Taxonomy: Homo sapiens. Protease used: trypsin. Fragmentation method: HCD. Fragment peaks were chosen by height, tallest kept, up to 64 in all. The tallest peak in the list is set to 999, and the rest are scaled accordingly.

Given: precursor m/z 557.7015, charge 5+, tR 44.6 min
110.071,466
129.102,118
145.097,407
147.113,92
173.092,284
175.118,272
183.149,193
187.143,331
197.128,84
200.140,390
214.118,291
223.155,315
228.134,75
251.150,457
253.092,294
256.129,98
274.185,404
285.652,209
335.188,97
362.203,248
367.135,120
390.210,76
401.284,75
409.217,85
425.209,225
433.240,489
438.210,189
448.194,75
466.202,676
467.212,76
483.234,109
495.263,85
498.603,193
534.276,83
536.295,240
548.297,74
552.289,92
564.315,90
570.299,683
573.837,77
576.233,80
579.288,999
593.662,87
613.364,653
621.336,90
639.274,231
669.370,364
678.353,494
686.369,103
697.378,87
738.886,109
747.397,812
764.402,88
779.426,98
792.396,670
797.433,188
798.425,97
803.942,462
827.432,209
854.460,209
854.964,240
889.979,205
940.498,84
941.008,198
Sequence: DHGGVIVNITATLGNRGQALQVHAGSAK [99%]
PTMs: none | Theoretical neutral mass: 2783.4791 Da | Explained intensity: 68% | Protein: Peroxisomal 2,4-dienoyl-CoA reductase [(3E)-enoyl-CoA-producing] (DECR2, Q9NUI1) | Taxon: Homo sapiens | Precursor neutral mass: 2783.471 Da
Peak annotations: imm(H) = 110.071; y1-H2O+ = 129.102; y1+ = 147.113; y4-NH3++ = 173.092; y2-H2O+ = 200.140; internal VN = 214.118; internal NI = 228.134; b2+ = 253.092; y6++ = 285.652; y7++ = 335.188; y4+ = 362.203; b4+ = 367.135; y8-H2O++ = 390.210; y5+ = 433.240; a5+ = 438.210; b5-H2O+ = 448.194; b5+ = 466.202; b10-NH3++ = 495.263; y15+++ = 498.603; y16+++ = 536.295; y6-H2O+ = 552.289; y6+ = 570.299; b6+ = 579.288; y18+++ = 593.662; y7+ = 669.370; b7+ = 678.353; y15-NH3++ = 738.886; y15++ = 747.397; a8+ = 764.402; y8-H2O+ = 779.426; b8+ = 792.396; y8+ = 797.433; y16++ = 803.942; b25+++ = 827.432; y17++ = 854.460; y17++ isotope = 854.964; y18++ = 889.979; y19++ = 940.498